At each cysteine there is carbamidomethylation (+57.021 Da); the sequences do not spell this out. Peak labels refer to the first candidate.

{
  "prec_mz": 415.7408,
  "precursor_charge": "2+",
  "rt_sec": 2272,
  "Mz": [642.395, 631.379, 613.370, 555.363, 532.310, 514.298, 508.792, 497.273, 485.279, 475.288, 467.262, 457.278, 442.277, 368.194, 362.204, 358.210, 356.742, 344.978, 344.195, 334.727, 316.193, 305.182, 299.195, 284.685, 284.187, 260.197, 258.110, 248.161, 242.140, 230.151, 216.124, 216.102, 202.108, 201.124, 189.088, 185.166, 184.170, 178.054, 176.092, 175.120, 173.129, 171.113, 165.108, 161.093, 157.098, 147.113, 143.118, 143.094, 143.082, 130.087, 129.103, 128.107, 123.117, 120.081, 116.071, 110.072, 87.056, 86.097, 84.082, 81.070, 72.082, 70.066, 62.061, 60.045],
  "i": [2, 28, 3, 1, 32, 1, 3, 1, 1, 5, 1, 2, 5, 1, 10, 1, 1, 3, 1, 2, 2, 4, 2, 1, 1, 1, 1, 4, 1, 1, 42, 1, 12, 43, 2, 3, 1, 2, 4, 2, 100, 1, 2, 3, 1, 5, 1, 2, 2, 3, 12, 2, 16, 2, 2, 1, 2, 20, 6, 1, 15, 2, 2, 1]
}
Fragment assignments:
mz,ion
86.097,immonium L/I
442.277,y4
161.093,a2
642.395,y6
70.066,immonium P
175.120,y1
189.088,b2
555.363,y5
258.110,b3-H2O
60.045,a1
Sequence: STSLGIPR [medium]; or GLQASNIK [very low]
Precursor neutral mass: 829.467 Da

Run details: The biological material was derived from Ectocarpus siliculosus. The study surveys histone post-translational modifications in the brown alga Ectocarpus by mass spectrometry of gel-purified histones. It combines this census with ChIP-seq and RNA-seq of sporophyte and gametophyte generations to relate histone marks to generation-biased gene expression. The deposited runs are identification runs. Digestion of the proteins employed trypsin. Peptides were fragmented with HCD and the spectra were recorded on Q Exactive HF-X.